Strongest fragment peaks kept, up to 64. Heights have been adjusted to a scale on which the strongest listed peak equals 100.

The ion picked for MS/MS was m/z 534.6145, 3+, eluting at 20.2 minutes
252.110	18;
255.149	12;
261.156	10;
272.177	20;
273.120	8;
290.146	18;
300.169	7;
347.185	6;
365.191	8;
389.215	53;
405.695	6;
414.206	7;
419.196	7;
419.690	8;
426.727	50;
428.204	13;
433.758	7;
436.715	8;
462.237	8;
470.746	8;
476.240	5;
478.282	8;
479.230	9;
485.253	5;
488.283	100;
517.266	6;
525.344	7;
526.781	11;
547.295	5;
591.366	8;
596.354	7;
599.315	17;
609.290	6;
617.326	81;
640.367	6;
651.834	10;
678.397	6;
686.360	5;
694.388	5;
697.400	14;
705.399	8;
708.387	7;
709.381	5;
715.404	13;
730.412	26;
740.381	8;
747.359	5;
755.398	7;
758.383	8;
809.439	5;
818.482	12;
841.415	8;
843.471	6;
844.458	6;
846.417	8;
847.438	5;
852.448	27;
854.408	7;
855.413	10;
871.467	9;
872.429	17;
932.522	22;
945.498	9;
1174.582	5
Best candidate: WLKENSNLEVVDR (99%)
Monoisotopic mass: 1600.8209 Da
Error: +0.5 ppm
Intensity explained: 51%
Backbone bonds with an ion: 9 of 12
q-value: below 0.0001
Species: Myxococcus xanthus
Precursor neutral mass: 1600.822 Da
Residues whose order the peaks leave open: E4-S6, D12-R13
Fragment ions: a2 272.18, y2-NH3 273.12, y2 290.15, b2 300.17, y3 389.22, b7-NH3(2+) 428.20, b7(2+) 436.72, y4 488.28, y5-H2O 599.32, y5 617.33, y11(2+) 651.83, y12(2+) 708.39, y6 730.41, b6-H2O 740.38, b6 758.38, y7 844.46, b7-H2O 854.41, b7-NH3 855.41, b7 872.43, y10 1174.58
Probable co-eluting peptide: HNLLLSMNK [z=2] - b2 252.11, y2 261.16, b3 365.19, y4 479.23, b5 591.37, b6 678.40, y6 705.40, b7 809.44, y7 818.48, y8 932.52

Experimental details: Derived from Myxococcus xanthus DK 1622. Sample conditions: strain: DK1622 background; material: cells. Protease for the digest: trypsin. Instrument = Orbitrap Exploris 480; fragmentation = HCD.